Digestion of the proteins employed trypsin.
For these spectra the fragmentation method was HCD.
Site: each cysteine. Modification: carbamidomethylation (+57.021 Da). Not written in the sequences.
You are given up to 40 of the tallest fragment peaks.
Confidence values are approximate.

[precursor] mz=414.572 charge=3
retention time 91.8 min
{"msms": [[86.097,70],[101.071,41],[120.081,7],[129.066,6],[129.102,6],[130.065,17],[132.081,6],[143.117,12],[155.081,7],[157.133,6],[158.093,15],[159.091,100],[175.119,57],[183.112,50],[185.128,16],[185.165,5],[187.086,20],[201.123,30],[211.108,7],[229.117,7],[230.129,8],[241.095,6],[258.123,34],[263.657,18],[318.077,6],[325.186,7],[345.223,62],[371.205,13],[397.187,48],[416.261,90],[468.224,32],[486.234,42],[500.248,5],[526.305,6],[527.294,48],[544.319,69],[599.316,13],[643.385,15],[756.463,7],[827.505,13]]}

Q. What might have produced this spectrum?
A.
* EVWALVQAGIR [almost certain, 99%]

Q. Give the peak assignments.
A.
imm W: 159.091
y4: 416.261
imm L/I: 86.097
y5: 544.319
y3: 345.223
y1: 175.119
y5-NH3: 527.294
b3-H2O: 397.187
b4: 486.234
imm Q: 101.071
int(WA): 258.123
b4-H2O: 468.224
a2: 201.123
int(AL): 185.128
y1-NH3: 158.093
y6: 643.385
b5: 599.316
int(WAL): 371.205
y8: 827.505
int(WA-CO): 230.129
b2: 229.117
y7: 756.463
b2-H2O: 211.108
int(AG): 129.066
int(AL-CO): 157.133

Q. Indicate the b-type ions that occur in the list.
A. b2, b4 and b5.

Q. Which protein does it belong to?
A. Fatty acid synthase (FASN, P49327), residues 1809 to 1819.

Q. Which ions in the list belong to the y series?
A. y1, y3, y4, y5, y6, y7 and y8.